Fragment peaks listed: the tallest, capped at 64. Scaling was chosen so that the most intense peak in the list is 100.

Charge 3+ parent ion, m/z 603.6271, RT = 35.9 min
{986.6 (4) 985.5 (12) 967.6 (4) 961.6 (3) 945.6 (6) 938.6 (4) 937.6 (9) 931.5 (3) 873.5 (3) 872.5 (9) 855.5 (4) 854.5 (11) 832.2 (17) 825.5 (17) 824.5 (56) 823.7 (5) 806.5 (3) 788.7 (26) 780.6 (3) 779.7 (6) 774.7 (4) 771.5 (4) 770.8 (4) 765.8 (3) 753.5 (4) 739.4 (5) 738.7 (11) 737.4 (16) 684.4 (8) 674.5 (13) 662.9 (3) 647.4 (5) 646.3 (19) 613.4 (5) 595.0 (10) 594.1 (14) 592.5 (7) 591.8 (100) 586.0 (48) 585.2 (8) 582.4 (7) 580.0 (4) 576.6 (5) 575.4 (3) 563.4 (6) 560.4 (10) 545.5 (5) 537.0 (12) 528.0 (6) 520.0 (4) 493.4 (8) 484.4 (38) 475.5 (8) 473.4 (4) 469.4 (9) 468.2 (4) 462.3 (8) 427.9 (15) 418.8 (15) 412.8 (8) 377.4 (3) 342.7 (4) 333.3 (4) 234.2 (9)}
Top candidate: QGADLQASTISQM[Oxidation]EVSK (99%)
Chemical formula: C73H125N21O30S
Monoisotopic mass: 1807.8622 Da
Mass error: -1.5 ppm
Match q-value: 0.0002
Protein match: Aminotransferase (CD630_36640, Q181R8)
Measured neutral mass: 1807.859 Da
Peak annotations: 234.2 -> y(2) | 333.3 -> y(3) | 462.3 -> y(4) | 737.4 -> y(6) | 824.5 -> y(7) | 412.8 -> y(7)(2+) | 937.6 -> y(8) | 469.4 -> y(8)(2+) | 520.0 -> y(9)(2+) | 563.4 -> y(10)(2+) | 662.9 -> y(12)(2+) | 613.4 -> b(6) | 684.4 -> b(7) | 771.5 -> b(8) | 872.5 -> b(9) | 985.5 -> b(10) | 493.4 -> b(10)(2+) | 537.0 -> b(11)(2+) | 674.5 -> b(13)(2+) | 788.7 -> b(15)(2+) | 468.2 -> b(5)-NH3 | 854.5 -> b(9)-H2O | 427.9 -> b(9)-H2O(2+) | 967.6 -> b(10)-H2O | 484.4 -> b(10)-H2O(2+) | 591.8 -> b(12)-H2O(2+) | 832.2 -> b(16)(2+) or y(16)-H2O(2+) | 825.5 -> y(7) isotope | 855.5 -> b(9)-H2O isotope | 873.5 -> b(9) isotope | 938.6 -> y(8) isotope | 986.6 -> b(10) isotope

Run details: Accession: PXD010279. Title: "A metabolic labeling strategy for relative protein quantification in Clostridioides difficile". The biological source of the sample is Clostridioides difficile 630. Sample details: strain: 630Δerm; material: cells; extract: cytosolic protein fraction; medium: brain heart infusion (BHI) complex medium; time: late exponential phase; internal standard: 15N-labelled cells grown on 15N-CDCM. Enzyme used for proteolysis: trypsin. Acquisition details: instrument LTQ Orbitrap Velos, fragmentation CID. Fragments were measured at unit resolution, so match them within 0.5 m/z.